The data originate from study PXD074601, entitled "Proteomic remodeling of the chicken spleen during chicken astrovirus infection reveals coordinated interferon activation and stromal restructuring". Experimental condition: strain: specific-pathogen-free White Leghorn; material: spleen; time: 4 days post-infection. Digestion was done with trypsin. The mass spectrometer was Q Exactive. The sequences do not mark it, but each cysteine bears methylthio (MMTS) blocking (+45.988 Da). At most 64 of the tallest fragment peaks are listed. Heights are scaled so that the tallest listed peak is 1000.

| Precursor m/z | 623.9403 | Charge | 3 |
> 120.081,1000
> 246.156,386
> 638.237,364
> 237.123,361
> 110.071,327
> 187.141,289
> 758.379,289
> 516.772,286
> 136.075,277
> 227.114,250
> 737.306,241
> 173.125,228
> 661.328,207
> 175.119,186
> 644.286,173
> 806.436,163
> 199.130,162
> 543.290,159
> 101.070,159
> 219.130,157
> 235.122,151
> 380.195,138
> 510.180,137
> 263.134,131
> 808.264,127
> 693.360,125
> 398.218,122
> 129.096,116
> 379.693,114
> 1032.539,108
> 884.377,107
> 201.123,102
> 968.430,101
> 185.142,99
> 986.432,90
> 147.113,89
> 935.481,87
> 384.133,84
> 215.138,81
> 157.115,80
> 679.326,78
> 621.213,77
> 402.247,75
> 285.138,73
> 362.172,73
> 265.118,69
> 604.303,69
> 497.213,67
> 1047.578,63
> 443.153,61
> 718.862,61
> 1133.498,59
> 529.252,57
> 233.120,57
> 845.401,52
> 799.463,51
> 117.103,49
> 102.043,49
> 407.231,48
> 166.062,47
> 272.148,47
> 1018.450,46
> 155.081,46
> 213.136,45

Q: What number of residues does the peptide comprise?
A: 16 residues in total.

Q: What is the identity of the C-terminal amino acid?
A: Arginine, i.e. R.

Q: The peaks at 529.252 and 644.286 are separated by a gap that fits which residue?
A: The separation is 115.034, consistent with aspartate (D) at residue mass 115.027.

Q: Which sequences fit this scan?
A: LFHMDPSGTFVQCDAR (secure, 99%)

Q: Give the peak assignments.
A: [(120.08, "Imm-F"), (246.16, "y2"), (638.24, "y5"), (110.07, "Imm-H"), (737.31, "y6"), (175.12, "y1"), (644.29, "b5"), (101.07, "Imm-Q"), (510.18, "y4"), (398.22, "b3"), (884.38, "y7"), (968.43, "b9-H2O"), (986.43, "b9"), (384.13, "int. HMD"), (621.21, "y5-NH3"), (362.17, "b6-H2O++"), (1133.50, "b10"), (529.25, "b4")]

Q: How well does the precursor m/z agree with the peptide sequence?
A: Theory gives m/z 623.9409; the error is then -0.9 ppm.